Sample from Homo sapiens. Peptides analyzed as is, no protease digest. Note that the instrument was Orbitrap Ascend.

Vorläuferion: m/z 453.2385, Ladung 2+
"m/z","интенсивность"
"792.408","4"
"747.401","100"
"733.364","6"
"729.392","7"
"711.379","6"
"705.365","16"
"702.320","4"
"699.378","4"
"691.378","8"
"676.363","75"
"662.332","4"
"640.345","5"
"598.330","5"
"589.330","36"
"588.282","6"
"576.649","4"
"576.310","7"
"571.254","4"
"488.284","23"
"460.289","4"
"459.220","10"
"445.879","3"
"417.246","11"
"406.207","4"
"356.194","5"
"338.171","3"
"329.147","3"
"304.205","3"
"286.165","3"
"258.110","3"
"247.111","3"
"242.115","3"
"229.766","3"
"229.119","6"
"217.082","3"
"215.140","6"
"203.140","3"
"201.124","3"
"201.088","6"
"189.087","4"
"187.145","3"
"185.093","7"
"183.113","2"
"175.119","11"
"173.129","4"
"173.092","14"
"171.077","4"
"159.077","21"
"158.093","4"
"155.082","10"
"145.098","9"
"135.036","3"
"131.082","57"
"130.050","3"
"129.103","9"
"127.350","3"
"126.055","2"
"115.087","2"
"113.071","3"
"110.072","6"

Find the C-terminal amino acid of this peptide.
Arginine, i.e. R.

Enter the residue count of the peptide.
The peptide is 9 residues long.

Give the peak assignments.
175.119: y1 | 417.246: y3 | 488.284: y4 | 589.330: y5 | 676.363: y6 | 747.401: y7 | 159.077: b2 | 158.093: y1-NH3 | 286.165: y5-H2O^2+ | 729.392: y7-H2O | 131.082: a2 | 145.098: int TA-CO | 155.082: int TA-H2O | 171.077: int ST-H2O | 173.092: int TA | 189.087: int ST

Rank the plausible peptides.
{"SAASTALER": 0.99}

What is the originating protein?
F-BAR domain only protein 1 (FCHO1, O14526), residues 592 to 600.

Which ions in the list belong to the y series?
y1, y3, y4, y5, y6 and y7.

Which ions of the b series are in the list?
b2.